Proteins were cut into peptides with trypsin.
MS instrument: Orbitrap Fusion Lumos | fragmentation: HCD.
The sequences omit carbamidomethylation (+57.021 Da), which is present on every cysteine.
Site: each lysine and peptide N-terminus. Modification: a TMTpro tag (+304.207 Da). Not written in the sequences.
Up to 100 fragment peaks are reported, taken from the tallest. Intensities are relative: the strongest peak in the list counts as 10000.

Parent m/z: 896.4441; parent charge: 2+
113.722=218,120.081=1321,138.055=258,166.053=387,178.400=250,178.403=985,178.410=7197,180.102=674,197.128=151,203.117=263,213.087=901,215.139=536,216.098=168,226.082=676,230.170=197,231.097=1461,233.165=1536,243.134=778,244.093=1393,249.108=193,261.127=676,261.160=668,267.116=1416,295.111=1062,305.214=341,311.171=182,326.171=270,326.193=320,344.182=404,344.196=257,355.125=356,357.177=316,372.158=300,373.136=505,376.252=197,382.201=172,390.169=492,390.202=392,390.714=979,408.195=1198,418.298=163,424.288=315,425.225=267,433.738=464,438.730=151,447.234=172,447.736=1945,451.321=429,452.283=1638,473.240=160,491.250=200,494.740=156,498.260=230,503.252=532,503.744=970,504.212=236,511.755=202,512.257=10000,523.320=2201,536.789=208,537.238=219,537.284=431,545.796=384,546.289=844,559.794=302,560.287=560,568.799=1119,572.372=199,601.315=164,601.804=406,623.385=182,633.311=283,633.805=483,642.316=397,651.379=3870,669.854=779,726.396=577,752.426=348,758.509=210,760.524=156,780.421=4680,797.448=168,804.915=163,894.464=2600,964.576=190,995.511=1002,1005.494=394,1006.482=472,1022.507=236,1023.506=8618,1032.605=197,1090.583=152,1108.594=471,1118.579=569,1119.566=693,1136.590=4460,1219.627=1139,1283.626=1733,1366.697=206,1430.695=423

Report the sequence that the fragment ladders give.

Precursor m/z 896.4441 at 2+ works out to 1790.874 Da neutral mass.

b ions in order from the N-terminus, measured from a proton (1.007):
b1 452.283: +451.276 = F with the terminal +304.21
b2 523.320: +71.037 = A
b3 651.379: +128.059 = Q
b4 780.421: +129.042 = E
b5 894.464: +114.043 = N
b6 1023.506: +129.042 = E
b7 1136.590: +113.084 = L/I
b8 1283.626: +147.036 = M(+15.99)
b9 1430.695: +147.069 = F
MH+ less water exceeds the last b ion by 343.18, corresponding to an unresolved gap

Together the steps give FAQENELM(ox)F<gap 343.18>, with each open stretch written as its mass. L stands for leucine or isoleucine, which have the same mass.

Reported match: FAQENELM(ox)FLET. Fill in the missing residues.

The gap of 343.18 is LET, calculated 343.174.
Whole peptide: calculated 1790.872 Da, measured 1790.874.

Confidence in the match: high
Marked peaks: Imm-F 120.081, y2-18 231.097, y2 249.108, intact tag 305.214, y3-18 344.182, internal ENE-18 355.125, internal NEL 357.177, internal ELM(ox)-18 372.158, internal ENE 373.136, internal ELM(ox) 390.169, internal FLE 390.202, internal LM(ox)F 408.195, a1 424.288, b1 452.283, y4-18 491.250, internal NELM(ox) 504.212, b2 523.320, internal ELM(ox)F 537.238, a3 623.385, b3 651.379, a4 752.426, b4 780.421, b5 894.464, a6 995.511, b6-18 1005.494, b6-17 1006.482, b6 1023.506, a7 1108.594, b7-18 1118.579, b7-17 1119.566, b7 1136.590, b8-64 1219.627, b8 1283.626, b9-64 1366.697, b9 1430.695